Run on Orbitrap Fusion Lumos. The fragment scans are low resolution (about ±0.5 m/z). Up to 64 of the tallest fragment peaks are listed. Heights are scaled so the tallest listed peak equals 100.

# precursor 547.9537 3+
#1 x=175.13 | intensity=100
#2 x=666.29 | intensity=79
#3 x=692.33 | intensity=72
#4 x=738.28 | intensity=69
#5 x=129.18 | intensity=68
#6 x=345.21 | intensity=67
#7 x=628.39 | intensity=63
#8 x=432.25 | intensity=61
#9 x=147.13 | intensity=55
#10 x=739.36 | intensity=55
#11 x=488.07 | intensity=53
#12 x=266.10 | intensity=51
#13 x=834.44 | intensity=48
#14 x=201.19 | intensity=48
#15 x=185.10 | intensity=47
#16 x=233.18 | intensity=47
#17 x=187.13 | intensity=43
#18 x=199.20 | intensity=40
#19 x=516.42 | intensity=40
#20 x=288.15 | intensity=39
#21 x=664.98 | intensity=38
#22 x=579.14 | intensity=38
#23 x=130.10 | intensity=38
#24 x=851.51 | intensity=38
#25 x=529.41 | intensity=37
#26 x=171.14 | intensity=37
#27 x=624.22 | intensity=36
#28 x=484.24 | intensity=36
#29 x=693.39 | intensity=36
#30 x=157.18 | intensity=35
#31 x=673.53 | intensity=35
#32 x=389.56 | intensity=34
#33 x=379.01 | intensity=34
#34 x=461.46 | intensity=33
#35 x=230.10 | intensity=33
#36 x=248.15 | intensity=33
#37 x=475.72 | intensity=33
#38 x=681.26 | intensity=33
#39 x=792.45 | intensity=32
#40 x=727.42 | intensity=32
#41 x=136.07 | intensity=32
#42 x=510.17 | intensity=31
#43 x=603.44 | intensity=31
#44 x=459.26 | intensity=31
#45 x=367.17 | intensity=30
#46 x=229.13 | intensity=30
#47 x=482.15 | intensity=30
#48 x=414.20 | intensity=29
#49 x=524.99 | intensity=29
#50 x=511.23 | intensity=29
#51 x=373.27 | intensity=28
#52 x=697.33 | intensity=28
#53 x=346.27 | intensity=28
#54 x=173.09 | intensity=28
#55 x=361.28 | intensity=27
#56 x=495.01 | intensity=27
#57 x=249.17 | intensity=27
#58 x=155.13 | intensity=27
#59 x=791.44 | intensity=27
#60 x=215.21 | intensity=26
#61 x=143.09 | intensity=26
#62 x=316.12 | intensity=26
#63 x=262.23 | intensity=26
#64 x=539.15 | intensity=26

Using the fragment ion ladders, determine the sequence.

For the precursor at m/z 547.9537 in charge state 3+, the neutral mass is 1640.839 Da.

For the y series, read from the C-terminus and start from water plus a proton (19.018):
y1 147.13: +128.11 = K/Q
y2 248.15: +101.02 = T
y3 345.21: +97.06 = P
y4 432.25: +87.04 = S
y5 579.14: +146.89 = a gap consistent with F, or M(+15.99)
y6 692.33: +113.19 = L/I
y7 791.44: +99.11 = V
Remainder from the last y ion to MH+: 850.41 = an open gap

The b-ion series, read from the N-terminus, with a start of 1.007 (one proton):
b2 266.10: +265.09 = a gap, perhaps H + K/Q
b 624.22: +358.12 = an open gap
b 738.28: +114.06 = N
b 851.51: +113.23 = L/I

So far the sequence reads [gap 265.09][gap 358.12]NLVL[gap 146.89]SPT(K/Q), with masses in place of the unread parts. L stands for leucine or isoleucine, which have the same mass.

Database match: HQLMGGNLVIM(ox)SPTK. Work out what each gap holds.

Gap 265.09 -> HQ (265.117)
Gap 358.12 -> LMGG (358.167)
Gap 146.89 -> M(ox) (147.035)
Its calculated mass is 1640.838 Da, and the precursor gives 1640.839.

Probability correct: 0.99
Peak labels: 692.33 (y6), 738.28 (b7), 345.21 (y3), 432.25 (y4), 147.13 (y1), 266.10 (b2), 579.14 (y5), 851.51 (b8), 624.22 (b6), 693.39 (y6 isotope), 248.15 (y2), 475.72 (b9^2), 510.17 (b4 or y9^2), 414.20 (y4-H2O), 173.09 (y3^2), 791.44 (y7)